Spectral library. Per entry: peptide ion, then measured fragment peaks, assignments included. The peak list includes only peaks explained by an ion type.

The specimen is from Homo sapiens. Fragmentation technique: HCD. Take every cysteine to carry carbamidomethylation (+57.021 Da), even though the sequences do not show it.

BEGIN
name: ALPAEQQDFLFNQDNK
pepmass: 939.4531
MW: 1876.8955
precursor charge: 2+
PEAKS
[1596.744]=12 (y13)
[1268.586]=21 (y10)
[1025.504]=16 (y8)
[878.433]=16 (y7)
[847.394]=100 (y14²⁺)
[838.881]=19 (y14-NH3²⁺)
[765.348]=27 (y6)
[618.286]=18 (y5)
[504.249]=9 (y4)
[487.218]=3 (y4-NH3)
[426.199]=20 (internal-PAEQ)
[376.188]=7 (y3)
[298.140]=32 (internal-PAE)
[282.182]=3 (b3)
[261.156]=15 (y2)
[185.130]=6 (b2)
[169.097]=26 (internal-PA)
[157.133]=21 (a2)
[147.113]=4 (y1)
[141.102]=13 (internal-PA-CO)
[129.102]=4 (y1-H2O)
END
Confidence in the match: 0.99